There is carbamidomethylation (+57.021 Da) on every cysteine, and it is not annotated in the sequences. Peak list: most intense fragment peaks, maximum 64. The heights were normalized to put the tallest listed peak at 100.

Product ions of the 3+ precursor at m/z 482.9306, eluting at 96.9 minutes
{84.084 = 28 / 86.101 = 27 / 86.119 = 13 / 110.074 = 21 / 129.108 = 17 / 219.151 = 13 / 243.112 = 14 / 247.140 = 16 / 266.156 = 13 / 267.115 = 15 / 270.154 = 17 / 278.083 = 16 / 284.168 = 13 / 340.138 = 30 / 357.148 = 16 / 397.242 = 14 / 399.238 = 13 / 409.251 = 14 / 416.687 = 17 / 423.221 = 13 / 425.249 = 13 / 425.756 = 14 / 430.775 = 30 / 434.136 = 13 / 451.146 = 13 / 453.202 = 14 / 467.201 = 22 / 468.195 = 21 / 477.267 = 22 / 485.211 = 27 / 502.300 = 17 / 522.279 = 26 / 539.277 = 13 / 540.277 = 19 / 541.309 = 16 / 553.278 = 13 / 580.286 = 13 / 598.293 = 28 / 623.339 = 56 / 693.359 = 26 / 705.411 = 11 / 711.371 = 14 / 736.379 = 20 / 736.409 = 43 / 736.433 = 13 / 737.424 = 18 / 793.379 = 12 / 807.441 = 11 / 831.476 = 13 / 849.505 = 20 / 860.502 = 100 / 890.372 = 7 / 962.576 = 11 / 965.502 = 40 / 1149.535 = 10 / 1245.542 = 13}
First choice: QNNQIIITTHHK (0.99)
Precursor mass error: -2.7 ppm | Bonds covered: 7 of 11 | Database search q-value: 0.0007 | From protein: Endonuclease MutS2 (mutS2, O25338) | Location: 437-448 | Species: Helicobacter pylori
Assigned peaks:
mz,ion
284.168,y2
522.279,y4
736.409,y6
849.505,y7
425.249,y7²⁺
962.576,y8
243.112,b2
357.148,b3
485.211,b4
598.293,b5
711.371,b6
831.476,y7-H2O
467.201,b4-H2O
580.286,b5-H2O
693.359,b6-H2O
807.441,b7-NH3
110.074,imm. H

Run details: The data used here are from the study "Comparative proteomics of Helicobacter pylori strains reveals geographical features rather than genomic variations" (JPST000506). Conditions of this sample: organism: Helicobacter pylori. The protein sample was treated with trypsin for digestion.